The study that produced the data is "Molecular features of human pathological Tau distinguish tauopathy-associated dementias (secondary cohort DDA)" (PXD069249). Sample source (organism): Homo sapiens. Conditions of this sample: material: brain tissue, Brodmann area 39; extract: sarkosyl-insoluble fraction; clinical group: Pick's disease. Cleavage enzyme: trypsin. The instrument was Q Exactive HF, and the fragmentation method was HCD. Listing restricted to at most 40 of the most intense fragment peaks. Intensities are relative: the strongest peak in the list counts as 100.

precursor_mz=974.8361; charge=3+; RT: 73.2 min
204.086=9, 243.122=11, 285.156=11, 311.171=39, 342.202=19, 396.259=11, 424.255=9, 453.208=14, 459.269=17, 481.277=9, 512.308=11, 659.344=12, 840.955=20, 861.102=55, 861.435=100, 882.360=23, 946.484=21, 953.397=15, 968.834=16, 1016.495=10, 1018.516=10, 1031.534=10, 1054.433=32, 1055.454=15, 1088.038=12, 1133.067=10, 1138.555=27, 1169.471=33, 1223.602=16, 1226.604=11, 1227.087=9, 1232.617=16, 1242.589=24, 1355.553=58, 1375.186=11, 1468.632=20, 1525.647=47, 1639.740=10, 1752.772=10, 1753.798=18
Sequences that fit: no confident match